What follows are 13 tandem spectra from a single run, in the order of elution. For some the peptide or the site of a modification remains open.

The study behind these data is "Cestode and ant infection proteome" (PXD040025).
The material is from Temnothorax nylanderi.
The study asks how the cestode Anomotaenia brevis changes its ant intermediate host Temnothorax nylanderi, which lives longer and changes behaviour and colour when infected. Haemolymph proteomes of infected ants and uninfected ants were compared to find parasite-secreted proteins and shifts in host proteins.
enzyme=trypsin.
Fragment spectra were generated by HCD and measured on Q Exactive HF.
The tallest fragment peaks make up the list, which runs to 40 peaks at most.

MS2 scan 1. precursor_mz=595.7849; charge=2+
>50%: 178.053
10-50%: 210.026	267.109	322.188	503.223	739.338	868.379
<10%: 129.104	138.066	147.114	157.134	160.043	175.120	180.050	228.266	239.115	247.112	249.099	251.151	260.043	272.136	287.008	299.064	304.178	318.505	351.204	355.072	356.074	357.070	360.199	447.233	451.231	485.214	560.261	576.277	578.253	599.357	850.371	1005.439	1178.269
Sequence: ALHEYESANR picked at isotope +1
Match confidence: 99%
Calculated monoisotopic mass: 1188.5523 Da
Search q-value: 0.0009
Fragment annotation: 175.120 = y1, 360.199 = y3, 447.233 = y4, 576.277 = y5, 739.338 = y6, 868.379 = y7, 1005.439 = y8, 503.223 = y8^2+, 322.188 = b3, 451.231 = b4, 272.136 = y2-NH3, 850.371 = y7-H2O, 304.178 = b3-H2O, 157.134 = a2

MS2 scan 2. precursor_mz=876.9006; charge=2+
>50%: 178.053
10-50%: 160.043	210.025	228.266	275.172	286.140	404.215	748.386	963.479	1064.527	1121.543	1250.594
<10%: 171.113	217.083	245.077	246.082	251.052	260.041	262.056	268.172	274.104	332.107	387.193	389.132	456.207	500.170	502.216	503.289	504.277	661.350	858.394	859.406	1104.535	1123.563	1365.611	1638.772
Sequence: IGDTDEGTSQSGTVEGAK picked at isotope +1
Match confidence: 99%
Calculated monoisotopic mass: 1750.7857 Da
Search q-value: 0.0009
Fragment annotation: 275.172 = y3, 404.215 = y4, 503.289 = y5, 661.350 = y7, 748.386 = y8, 963.479 = y10, 1064.527 = y11, 1121.543 = y12, 1250.594 = y13, 1365.611 = y14, 171.113 = b2, 286.140 = b3, 387.193 = b4, 502.216 = b5, 217.083 = DT internal, 245.077 = DE internal, 274.104 = GDT internal, 332.107 = DTD internal, 389.132 = GDTD internal

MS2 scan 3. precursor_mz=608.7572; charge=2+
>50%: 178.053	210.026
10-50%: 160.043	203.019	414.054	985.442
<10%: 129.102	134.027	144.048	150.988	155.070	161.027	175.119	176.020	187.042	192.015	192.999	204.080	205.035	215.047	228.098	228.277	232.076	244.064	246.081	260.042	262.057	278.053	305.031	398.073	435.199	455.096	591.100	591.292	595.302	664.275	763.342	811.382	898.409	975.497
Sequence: AC[Carbamidomethyl]SSSEFIC[Carbamidomethyl]R
Match confidence: 90%
Calculated monoisotopic mass: 1215.5012 Da
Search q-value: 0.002
Peptide ends: one end was not made by the enzyme
Fragment annotation: 175.119 = y1, 595.302 = y4, 811.382 = y6, 898.409 = y7, 985.442 = y8, 232.076 = b2, 204.080 = a2

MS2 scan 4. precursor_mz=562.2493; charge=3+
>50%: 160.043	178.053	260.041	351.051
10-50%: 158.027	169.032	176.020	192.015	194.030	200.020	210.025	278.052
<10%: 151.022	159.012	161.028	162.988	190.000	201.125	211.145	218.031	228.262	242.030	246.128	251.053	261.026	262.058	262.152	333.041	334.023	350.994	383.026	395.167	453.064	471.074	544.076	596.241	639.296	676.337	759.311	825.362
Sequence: HDAASNYVDAANC[Carbamidomethyl]FK picked at isotope +2
Match confidence: 65%
Fragment annotation: 639.296 = y5, 825.362 = y7, 395.167 = b4, 596.241 = b6, 759.311 = b7

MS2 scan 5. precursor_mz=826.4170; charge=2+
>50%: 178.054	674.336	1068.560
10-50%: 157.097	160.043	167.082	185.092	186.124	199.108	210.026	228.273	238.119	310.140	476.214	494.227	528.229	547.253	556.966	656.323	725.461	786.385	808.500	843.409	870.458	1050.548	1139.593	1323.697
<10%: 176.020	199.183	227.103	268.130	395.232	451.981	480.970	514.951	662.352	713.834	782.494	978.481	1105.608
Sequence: EPTPSAPTPVPSVEDK picked at isotope +1
Match confidence: 90%
Calculated monoisotopic mass: 1649.8148 Da
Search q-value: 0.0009
Fragment annotation: 674.336 = y6, 870.458 = y8, 1068.560 = y10, 1139.593 = y11, 227.103 = b2, 656.323 = y6-H2O, 1050.548 = y10-H2O, 310.140 = b3-H2O, 494.227 = b5-H2O, 199.108 = a2, 157.097 = PS-CO internal, 167.082 = PS-H2O internal, 185.092 = PS internal, 395.232 = PTPV internal, 528.229 = PSVED internal

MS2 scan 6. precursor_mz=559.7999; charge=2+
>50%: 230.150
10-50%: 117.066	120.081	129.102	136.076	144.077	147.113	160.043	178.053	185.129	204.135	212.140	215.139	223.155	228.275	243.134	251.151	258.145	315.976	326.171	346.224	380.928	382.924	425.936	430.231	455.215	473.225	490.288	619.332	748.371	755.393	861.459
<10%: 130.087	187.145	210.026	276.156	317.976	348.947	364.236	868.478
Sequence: [Carbamidomethyl]-SIIEETIEK
Match confidence: 55%
Fragment annotation: 147.113 = y1, 276.156 = y2, 490.288 = y4, 619.332 = y5, 748.371 = y6, 861.459 = y7, 258.145 = b2, 129.102 = y1-H2O, 130.087 = y1-NH3, 117.066 = a1, 230.150 = a2, 473.225 = IEET internal

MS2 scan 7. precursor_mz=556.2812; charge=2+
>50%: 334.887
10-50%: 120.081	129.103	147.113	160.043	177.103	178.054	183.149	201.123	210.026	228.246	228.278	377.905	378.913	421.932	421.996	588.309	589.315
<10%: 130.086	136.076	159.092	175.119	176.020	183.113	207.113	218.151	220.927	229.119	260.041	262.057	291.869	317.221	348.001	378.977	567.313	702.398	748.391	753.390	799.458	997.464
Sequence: LDEWSYVAK picked at isotope +1
Match confidence: 98%
Calculated monoisotopic mass: 1109.5393 Da
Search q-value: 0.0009
Fragment annotation: 147.113 = y1, 218.151 = y2, 317.221 = y3, 567.313 = y5, 753.390 = y6, 997.464 = y8, 229.119 = b2, 129.103 = y1-H2O, 130.086 = y1-NH3, 201.123 = a2, 136.076 = imm Y, 159.092 = imm W

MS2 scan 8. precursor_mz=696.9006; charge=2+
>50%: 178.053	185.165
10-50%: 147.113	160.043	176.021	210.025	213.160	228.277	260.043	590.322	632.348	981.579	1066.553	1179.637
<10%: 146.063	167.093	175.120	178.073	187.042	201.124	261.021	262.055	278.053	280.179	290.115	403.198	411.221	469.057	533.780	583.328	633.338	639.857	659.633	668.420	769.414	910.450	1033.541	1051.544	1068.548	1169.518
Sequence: IVLGVDRLDYTK picked at isotope +1
Match confidence: 99%
Calculated monoisotopic mass: 1390.7820 Da
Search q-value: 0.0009
Fragment annotation: 147.113 = y1, 411.221 = y3, 1066.553 = y9, 533.780 = y9^2+, 1179.637 = y10, 590.322 = y10^2+, 639.857 = y11^2+, 213.160 = b2, 981.579 = b9, 185.165 = a2

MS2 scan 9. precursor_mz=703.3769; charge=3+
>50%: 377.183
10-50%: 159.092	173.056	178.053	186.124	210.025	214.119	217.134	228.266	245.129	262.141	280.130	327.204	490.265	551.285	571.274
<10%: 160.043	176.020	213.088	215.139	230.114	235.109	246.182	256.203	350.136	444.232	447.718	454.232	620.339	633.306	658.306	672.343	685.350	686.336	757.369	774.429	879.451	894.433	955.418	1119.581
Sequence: EGYLKPDIALIHVSPPDDK picked at isotope +1
Match confidence: 90%
Calculated monoisotopic mass: 2106.0997 Da
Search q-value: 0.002
Fragment annotation: 262.141 = y2, 571.274 = y5, 658.306 = y6, 757.369 = y7, 894.433 = y8, 447.718 = y8^2+, 350.136 = b3

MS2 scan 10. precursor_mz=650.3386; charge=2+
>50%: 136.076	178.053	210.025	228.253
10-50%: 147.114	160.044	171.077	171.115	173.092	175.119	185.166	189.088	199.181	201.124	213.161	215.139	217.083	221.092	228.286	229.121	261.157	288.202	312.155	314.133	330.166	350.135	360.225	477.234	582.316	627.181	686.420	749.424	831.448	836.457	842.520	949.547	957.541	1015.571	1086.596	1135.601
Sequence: YGEISELFVNK picked at isotope +1
Match confidence: 99%
Calculated monoisotopic mass: 1297.6554 Da
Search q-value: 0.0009
Fragment annotation: 147.114 = y1, 261.157 = y2, 360.225 = y3, 749.424 = y6, 836.457 = y7, 949.547 = y8, 1135.601 = y10, 221.092 = b2, 350.135 = b3, 312.155 = EIS-H2O internal, 330.166 = EIS internal, 477.234 = SELF internal, 136.076 = imm Y

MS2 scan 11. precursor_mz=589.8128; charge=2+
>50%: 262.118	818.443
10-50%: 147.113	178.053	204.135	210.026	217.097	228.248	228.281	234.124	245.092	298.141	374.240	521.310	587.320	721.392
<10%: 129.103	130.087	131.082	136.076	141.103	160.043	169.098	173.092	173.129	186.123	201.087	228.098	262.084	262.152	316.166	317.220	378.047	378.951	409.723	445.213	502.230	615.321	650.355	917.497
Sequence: not identified

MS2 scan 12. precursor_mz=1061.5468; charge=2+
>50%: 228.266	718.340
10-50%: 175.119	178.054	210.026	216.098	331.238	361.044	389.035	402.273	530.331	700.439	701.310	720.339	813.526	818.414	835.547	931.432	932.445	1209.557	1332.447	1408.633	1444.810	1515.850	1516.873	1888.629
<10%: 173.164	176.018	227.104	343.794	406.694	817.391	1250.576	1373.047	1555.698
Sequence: NTEGGFASTQDTVIGLQALAK picked at isotope +1
Match confidence: 90%
Calculated monoisotopic mass: 2120.0750 Da
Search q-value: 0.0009
Protein: TEP1-F (DBV15_09937, A0A4S2KTX3)
Fragment annotation: 331.238 = y3, 402.273 = y4, 530.331 = y5, 700.439 = y7, 813.526 = y8, 1444.810 = y14, 1515.850 = y15, 216.098 = b2

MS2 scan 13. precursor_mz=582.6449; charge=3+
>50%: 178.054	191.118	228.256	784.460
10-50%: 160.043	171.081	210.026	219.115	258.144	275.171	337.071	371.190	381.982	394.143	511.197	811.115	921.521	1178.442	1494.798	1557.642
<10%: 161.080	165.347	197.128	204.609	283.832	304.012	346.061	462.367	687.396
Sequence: AFFDMIVHPAVLEQK picked at isotope +1
Match confidence: 90%
Calculated monoisotopic mass: 1743.9018 Da
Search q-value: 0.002
Protein: Vitellogenin (DBV15_01195, A0A4S2JB42)
Fragment annotation: 275.171 = y2, 687.396 = y6, 784.460 = y7, 921.521 = y8, 219.115 = b2, 258.144 = y2-NH3, 191.118 = a2, 394.143 = FDM internal